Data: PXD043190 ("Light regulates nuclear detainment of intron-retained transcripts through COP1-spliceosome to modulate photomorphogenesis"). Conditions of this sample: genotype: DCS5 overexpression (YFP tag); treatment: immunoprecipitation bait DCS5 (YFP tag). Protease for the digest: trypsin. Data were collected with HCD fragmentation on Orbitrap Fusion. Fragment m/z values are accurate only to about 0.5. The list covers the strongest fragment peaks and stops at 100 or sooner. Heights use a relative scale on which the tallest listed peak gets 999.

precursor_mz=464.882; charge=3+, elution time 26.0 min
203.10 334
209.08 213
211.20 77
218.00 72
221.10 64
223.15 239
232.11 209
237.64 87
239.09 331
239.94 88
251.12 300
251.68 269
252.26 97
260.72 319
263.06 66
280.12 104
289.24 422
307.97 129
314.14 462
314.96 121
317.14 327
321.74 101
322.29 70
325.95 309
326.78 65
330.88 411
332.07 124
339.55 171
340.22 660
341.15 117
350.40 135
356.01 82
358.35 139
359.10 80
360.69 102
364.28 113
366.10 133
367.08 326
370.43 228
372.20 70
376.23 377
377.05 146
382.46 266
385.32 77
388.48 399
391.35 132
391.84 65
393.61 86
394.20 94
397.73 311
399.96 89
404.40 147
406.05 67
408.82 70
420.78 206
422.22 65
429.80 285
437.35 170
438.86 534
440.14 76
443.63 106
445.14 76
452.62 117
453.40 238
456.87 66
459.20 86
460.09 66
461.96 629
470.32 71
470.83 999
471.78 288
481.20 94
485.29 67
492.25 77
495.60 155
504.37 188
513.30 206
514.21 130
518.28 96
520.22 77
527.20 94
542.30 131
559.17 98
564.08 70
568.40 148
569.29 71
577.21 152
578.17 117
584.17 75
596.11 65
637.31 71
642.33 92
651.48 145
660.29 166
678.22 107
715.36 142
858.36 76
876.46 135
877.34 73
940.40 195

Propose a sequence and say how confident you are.
  HTHSGGTM(ox)DLHAL [high]

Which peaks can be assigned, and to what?
y2 = 203.10, a2 = 211.20, b2-H2O = 221.10, b4^2 = 232.11, b2 = 239.09, b5^2 = 260.72, b6^2 = 289.24, b9^3 = 314.14, y3-H2O = 322.29, b7-H2O^2 = 330.88, y3 = 340.22, y6^2 = 358.35, b3 = 376.23, b11^3 = 397.73, y7^2 = 408.82, y8^2 = 437.35, b4-H2O = 445.14, y4 = 453.40, precursor-H2O^3 = 459.20, b9^2 = 470.83, a5 = 492.25, b5 = 520.22, b10^2 = 527.20, y5 = 568.40, y5 iso1 = 569.29, b6 = 577.21, b7-H2O = 660.29, b7 = 678.22, y6 = 715.36, b9 = 940.40